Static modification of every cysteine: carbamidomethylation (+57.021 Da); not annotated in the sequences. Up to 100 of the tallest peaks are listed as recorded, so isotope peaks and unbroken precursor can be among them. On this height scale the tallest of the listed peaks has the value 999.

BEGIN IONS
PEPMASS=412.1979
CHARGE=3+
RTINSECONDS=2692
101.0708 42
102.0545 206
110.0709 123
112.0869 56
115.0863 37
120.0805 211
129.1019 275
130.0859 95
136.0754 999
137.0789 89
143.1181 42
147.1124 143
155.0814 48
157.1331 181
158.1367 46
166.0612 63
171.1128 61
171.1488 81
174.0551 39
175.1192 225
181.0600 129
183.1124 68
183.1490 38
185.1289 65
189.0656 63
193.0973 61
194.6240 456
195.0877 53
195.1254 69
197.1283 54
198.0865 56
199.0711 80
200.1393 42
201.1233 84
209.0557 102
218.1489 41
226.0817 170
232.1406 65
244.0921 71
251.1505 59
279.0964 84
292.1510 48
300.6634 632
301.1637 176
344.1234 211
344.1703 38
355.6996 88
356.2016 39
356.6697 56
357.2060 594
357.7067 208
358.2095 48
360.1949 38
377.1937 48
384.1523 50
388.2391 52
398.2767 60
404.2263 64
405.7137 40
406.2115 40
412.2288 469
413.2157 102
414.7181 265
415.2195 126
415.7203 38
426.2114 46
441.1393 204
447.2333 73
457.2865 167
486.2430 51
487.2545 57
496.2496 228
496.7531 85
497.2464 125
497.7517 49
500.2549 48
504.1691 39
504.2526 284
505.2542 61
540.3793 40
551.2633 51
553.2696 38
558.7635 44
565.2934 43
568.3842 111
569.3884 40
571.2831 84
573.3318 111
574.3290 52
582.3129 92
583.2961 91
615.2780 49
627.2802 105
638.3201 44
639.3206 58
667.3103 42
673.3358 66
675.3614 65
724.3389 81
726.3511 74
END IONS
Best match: ENYDLPDGRR
ID confidence: 99%
Intensity explained: 47% | Bond coverage: 7 of 9 | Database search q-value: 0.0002
Marked peaks: 102.0545: a1 | 112.0869: immonium R-NH3 | 136.0754: immonium Y | 137.0789: immonium Y M+1 | 175.1192: y1 | 194.6240: y3²⁺ | 195.1254: y3²⁺ M+1 | 226.0817: b2-H2O | 244.0921: b2 | 279.0964: internal-YD | 292.1510: y5-NH3²⁺ | 300.6634: y5²⁺ | 301.1637: y5²⁺ M+1 | 357.2060: y6²⁺ | 357.7067: y6²⁺ M+1 | 358.2095: y6²⁺ M+2 | 388.2391: y3 | 405.7137: y7-H2O²⁺ | 406.2115: y7-H2O²⁺ M+1 | 414.7181: y7²⁺ | 415.2195: y7²⁺ M+1 | 415.7203: y7²⁺ M+2 | 426.2114: internal-PDGR | 486.2430: y4-NH3 | 496.2496: y8²⁺ | 496.7531: y8²⁺ M+1 | 504.1691: b4-H2O | 553.2696: y9²⁺ | 582.3129: y5-H2O | 583.2961: y5-NH3
Further peaks fit a co-eluting peptide: KVAVIGYGSQGR (3+), giving 232.1406: y2 | 360.1949: y3 | 398.2767: b4 | 447.2333: y4 | 504.2526: y5 | 568.3842: b6 | 667.3103: y6 | 724.3389: y7

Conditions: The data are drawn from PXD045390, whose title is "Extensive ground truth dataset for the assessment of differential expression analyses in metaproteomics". Peptides were generated by digestion with trypsin. Data were collected with HCD fragmentation on Orbitrap Exploris 480.